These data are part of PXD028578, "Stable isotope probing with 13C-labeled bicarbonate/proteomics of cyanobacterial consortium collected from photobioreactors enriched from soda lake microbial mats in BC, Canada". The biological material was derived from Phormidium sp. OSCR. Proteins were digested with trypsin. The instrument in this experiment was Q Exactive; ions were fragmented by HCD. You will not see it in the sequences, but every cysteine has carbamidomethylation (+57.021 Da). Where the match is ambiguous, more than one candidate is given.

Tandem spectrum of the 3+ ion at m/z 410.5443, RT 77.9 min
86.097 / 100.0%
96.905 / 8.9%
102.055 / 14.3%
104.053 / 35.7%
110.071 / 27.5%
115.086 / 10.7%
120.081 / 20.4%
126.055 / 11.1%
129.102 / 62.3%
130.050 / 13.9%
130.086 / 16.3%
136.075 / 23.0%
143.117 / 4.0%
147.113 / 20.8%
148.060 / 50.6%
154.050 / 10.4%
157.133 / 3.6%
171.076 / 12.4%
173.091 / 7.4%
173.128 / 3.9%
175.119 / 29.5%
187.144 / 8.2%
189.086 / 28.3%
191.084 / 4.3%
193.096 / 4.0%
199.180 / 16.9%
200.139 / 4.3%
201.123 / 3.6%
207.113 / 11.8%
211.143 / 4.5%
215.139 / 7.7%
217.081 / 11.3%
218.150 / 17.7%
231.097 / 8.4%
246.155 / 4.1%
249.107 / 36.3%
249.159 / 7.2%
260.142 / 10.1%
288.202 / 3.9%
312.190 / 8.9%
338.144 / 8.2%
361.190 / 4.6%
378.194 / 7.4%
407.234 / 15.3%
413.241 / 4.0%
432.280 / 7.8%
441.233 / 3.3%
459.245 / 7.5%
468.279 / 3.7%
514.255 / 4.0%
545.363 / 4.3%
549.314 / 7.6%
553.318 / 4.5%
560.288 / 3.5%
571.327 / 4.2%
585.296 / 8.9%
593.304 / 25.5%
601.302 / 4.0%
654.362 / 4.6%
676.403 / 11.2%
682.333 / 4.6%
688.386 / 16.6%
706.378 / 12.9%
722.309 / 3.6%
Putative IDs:
1) SEAEHMITLAK [near certain, 99%]
Mods: none
Precursor error: -0.9 ppm
Share of listed intensity explained: 45%
Bond coverage: 7 of 10
Order not fixed by the main ion series: S1-E2, A3-E4, T8-L9
Identified fragments:
86.097 / 100.0% <immonium L/I>
96.905 / 8.9% <?>
102.055 / 14.3% <immonium E>
104.053 / 35.7% <immonium M>
110.071 / 27.5% <immonium H>
115.086 / 10.7% <?>
120.081 / 20.4% <?>
126.055 / 11.1% <?>
129.102 / 62.3% <y1-H2O>
130.050 / 13.9% <?>
130.086 / 16.3% <y1-NH3>
136.075 / 23.0% <?>
143.117 / 4.0% <?>
147.113 / 20.8% <y1>
148.060 / 50.6% <?>
154.050 / 10.4% <?>
157.133 / 3.6% <?>
171.076 / 12.4% <?>
173.091 / 7.4% <?>
173.128 / 3.9% <?>
175.119 / 29.5% <?>
187.144 / 8.2% <?>
189.086 / 28.3% <a2>
191.084 / 4.3% <?>
193.096 / 4.0% <?>
199.180 / 16.9% <?>
200.139 / 4.3% <y2-H2O>
201.123 / 3.6% <y2-NH3>
207.113 / 11.8% <?>
211.143 / 4.5% <?>
215.139 / 7.7% <?>
217.081 / 11.3% <b2>
218.150 / 17.7% <y2>
231.097 / 8.4% <?>
246.155 / 4.1% <?>
249.107 / 36.3% <?>
249.159 / 7.2% <?>
260.142 / 10.1% <?>
288.202 / 3.9% <?>
312.190 / 8.9% <?>
338.144 / 8.2% <int AEH>
361.190 / 4.6% <?>
378.194 / 7.4% <?>
407.234 / 15.3% <y7^2>
413.241 / 4.0% <?>
432.280 / 7.8% <y4>
441.233 / 3.3% <?>
459.245 / 7.5% <?>
468.279 / 3.7% <?>
514.255 / 4.0% <?>
545.363 / 4.3% <y5>
549.314 / 7.6% <?>
553.318 / 4.5% <?>
560.288 / 3.5% <?>
571.327 / 4.2% <?>
585.296 / 8.9% <?>
593.304 / 25.5% <?>
601.302 / 4.0% <?>
654.362 / 4.6% <?>
676.403 / 11.2% <y6>
682.333 / 4.6% <?>
688.386 / 16.6% <?>
706.378 / 12.9% <?>
722.309 / 3.6% <?>